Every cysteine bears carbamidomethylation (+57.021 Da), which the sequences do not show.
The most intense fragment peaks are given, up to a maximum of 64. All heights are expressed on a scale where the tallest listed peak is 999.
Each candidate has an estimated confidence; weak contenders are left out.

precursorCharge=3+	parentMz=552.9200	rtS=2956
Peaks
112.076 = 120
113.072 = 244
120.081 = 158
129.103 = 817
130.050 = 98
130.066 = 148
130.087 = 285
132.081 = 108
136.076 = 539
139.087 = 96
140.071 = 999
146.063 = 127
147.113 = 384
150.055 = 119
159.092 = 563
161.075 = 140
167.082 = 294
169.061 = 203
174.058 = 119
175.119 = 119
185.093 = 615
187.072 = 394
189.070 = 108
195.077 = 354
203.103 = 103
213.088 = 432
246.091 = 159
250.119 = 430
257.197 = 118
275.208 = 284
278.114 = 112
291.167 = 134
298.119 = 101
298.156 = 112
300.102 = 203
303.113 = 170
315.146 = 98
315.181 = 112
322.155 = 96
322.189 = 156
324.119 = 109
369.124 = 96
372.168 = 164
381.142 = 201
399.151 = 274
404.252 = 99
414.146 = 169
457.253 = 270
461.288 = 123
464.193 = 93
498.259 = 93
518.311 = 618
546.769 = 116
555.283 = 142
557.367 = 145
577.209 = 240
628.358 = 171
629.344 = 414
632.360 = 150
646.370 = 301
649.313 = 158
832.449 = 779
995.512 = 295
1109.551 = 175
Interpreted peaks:
mz,ion
147.113,y1
275.208,y2
461.288,y3
518.311,y4
646.370,y5
832.449,y6
995.512,y7
498.259,y7++
1109.551,y8
555.283,y8++
649.313,y10++
129.103,y1-H2O
130.087,y1-NH3
257.197,y2-H2O
629.344,y5-NH3
546.769,y8-NH3++
213.088,b2-H2O
399.151,b4-H2O
203.103,a2
303.113,int GMN
372.168,int WQG
464.193,int NYW
136.076,imm(Y)
159.092,imm(W)
Peptide matches:
1. ETQ[+0.9840]GMNYWQGWKK: 95%
Formula: C75H105N19O22S
Measured neutral mass: 1655.738 Da
Residues the ladder does not order: E1-Q3, G4-M5

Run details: Biological source: Homo sapiens. The protein sample was treated with trypsin for digestion. Fragmentation was carried out by HCD.